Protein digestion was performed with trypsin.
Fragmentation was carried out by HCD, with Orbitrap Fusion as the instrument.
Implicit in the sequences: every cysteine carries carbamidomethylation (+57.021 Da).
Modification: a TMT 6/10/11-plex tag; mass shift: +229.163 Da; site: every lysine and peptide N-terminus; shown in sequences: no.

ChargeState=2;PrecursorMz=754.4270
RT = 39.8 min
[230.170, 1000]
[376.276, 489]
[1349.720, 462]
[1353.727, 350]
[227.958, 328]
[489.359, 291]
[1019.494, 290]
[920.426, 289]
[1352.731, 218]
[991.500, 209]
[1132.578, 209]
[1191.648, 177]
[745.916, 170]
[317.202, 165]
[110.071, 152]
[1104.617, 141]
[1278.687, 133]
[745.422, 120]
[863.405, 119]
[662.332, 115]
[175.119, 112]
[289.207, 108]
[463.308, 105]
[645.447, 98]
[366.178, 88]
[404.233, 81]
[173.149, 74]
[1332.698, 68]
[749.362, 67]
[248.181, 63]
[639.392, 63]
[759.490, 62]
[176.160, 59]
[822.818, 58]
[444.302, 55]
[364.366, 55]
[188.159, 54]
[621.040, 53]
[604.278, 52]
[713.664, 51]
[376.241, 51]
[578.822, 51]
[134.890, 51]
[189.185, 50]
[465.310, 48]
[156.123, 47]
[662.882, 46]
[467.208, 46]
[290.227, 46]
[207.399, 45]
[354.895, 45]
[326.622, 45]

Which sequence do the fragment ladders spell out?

The precursor sits at m/z 754.4270 with charge 2+, so the neutral mass is 1506.839 Da.

The y-ion series, read from the C-terminus, with a start of 19.018 (water plus a proton):
y1 376.276: +357.258 = K(+229.16)
y2 489.359: +113.083 = L/I
y? 645.447: +156.088 = possibly R, or G + V
y? 759.490: +114.043 = N
y? 1104.617: +345.127 = a gap, left open
y? 1191.648: +87.031 = S
End of the y ladder to MH+: 316.20 = S with the terminal +229.16

Start at 1.007 (a proton) and follow the b series from the N-terminus:
b1 317.202: +316.195 = S with the terminal +229.16
b2 404.233: +87.031 = S
b? 662.332: +258.099 = possibly E + E
b? 749.362: +87.030 = S
b? 863.405: +114.043 = N
b? 920.426: +57.021 = G
b? 1019.494: +99.068 = V
b? 1132.578: +113.084 = L/I
Last b ion to MH+ minus water: 357.26 = K(+229.16)

Reading, N- to C-terminus: SS<258.099>SNGVLK (unresolved stretches are given as masses). L is written for L/I.

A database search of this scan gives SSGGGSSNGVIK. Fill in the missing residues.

258.099 Da is GGGS, whose residues add up to 258.096.
Whole peptide: calculated 1506.841 Da, measured 1506.839.

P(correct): 99%
Interpreted peaks: 230.170 -> whole tag | 289.207 -> a1 | 317.202 -> b1 | 376.241 -> a2 | 376.276 -> y1 | 404.233 -> b2 | 489.359 -> y2 | 645.447 -> y4 | 662.332 -> b6 | 745.422 -> precursor-18^2 | 745.916 -> precursor-17^2 | 749.362 -> b7 | 759.490 -> y5 | 863.405 -> b8 | 920.426 -> b9 | 991.500 -> a10 | 1019.494 -> b10 | 1104.617 -> y10 | 1132.578 -> b11 | 1191.648 -> y11